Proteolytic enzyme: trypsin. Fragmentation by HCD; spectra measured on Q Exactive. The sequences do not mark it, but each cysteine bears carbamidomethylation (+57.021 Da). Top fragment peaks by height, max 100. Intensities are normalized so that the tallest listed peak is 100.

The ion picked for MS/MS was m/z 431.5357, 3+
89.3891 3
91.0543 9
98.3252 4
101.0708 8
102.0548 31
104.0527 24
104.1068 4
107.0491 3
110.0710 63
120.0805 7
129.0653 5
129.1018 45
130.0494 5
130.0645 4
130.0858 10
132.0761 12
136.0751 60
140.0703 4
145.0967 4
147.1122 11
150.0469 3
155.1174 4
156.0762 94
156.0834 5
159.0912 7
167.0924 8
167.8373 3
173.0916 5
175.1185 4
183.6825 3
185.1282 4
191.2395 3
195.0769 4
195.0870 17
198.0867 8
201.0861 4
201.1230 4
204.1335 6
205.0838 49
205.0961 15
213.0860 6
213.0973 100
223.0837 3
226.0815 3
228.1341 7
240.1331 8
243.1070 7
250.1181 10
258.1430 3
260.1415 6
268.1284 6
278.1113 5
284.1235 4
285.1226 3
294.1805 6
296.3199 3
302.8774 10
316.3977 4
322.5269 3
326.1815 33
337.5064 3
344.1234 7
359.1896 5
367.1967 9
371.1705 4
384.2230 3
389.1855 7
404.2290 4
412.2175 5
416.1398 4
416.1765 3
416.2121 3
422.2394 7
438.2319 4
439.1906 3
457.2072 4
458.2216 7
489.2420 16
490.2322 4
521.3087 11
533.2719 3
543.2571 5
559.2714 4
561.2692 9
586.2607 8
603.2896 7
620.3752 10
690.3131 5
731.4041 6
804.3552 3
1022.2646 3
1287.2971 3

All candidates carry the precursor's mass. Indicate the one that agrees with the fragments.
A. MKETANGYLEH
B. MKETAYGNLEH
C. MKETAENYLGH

It is C, MKETAENYLGH.

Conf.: firm, 98%
Fragment annotation:
156.0762,y1+
213.0973,y2+
326.1815,y3+
489.2420,y4+
603.2896,y5+
260.1415,b2+
389.1855,b3+
490.2322,b4+
561.2692,b5+
690.3131,b6+
804.3552,b7+
195.0870,y2-H2O+
586.2607,y5-NH3+
371.1705,b3-H2O+
543.2571,b5-H2O+
533.2719,a5+
145.0967,int(TA-CO)
173.0916,int(TA)
201.0861,int(AE)
240.1331,int(KE-H2O)
250.1181,int(NY-CO)
258.1430,int(KE)
278.1113,int(NY)
359.1896,int(KET)
416.1765,int(TAEN)
102.0548,Imm-E
104.0527,Imm-M
110.0710,Imm-H
136.0751,Imm-Y